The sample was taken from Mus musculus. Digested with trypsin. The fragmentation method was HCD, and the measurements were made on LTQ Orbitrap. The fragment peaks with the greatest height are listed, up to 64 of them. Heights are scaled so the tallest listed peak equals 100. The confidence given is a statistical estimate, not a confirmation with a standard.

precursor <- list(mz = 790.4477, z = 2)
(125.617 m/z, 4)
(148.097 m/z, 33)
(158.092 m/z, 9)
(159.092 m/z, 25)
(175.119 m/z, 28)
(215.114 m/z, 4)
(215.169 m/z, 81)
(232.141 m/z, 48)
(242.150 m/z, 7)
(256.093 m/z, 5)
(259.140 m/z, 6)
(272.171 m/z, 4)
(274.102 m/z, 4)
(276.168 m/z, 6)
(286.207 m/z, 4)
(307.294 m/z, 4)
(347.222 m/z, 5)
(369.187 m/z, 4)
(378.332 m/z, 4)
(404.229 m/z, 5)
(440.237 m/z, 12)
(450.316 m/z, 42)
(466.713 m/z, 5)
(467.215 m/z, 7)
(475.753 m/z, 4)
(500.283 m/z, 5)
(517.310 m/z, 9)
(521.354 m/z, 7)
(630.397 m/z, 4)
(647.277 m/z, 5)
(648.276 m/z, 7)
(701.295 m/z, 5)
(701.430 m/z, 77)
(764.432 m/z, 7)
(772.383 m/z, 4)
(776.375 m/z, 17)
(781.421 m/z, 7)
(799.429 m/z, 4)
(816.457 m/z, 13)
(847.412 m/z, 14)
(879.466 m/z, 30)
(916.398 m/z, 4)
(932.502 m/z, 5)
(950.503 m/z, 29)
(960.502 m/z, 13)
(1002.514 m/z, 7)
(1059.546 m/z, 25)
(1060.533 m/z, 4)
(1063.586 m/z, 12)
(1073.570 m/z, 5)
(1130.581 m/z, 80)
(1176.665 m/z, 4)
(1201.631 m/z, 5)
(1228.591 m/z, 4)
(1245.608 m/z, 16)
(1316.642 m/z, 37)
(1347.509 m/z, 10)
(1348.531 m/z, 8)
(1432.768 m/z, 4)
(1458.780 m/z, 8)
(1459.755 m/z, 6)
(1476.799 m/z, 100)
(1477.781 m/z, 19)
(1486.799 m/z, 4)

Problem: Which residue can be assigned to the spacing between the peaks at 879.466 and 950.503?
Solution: The gap comes to 71.037. The residue that fits is alanine (A), residue mass 71.037.

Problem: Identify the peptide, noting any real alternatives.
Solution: [+32.0564]-AK[+32.0564]ADAGGEDAILQTR (very likely)

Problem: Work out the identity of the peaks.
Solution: 1476.799 (y14); 1130.581 (y11); 701.430 (y6); 450.316 (b4); 1316.642 (y13); 879.466 (b9); 950.503 (b10); 175.119 (y1); 1059.546 (y10); 1245.608 (y12); 816.457 (y7); 1063.586 (b11); 440.237 (b9 2+); 158.092 (y1-NH3); 517.310 (y4); 1458.780 (y14-H2O); 521.354 (b5); 242.150 (int. LQ); 1002.514 (y9); 764.432 (b8); 276.168 (y2); 259.140 (y2-NH3); 500.283 (y4-NH3); 932.502 (b10-H2O); 347.222 (int. K[+32.0564]AD); 404.229 (y3); 630.397 (y5); 475.753 (b10 2+); 307.294 (a3); 1176.665 (b12); 1228.591 (y12-NH3); 799.429 (y7-NH3)

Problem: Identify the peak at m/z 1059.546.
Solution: m/z 1059.546 corresponds to y10, i.e. the last 10 residues (GGEDAILQTR), charge 1+.

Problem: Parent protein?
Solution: Ubiquitin-like-conjugating enzyme ATG3 (Atg3, Q9CPX6), residues 184 to 198.

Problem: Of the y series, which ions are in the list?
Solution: y1, y2, y3, y4, y5, y6, y7, y9, y10, y11, y12, y13 and y14.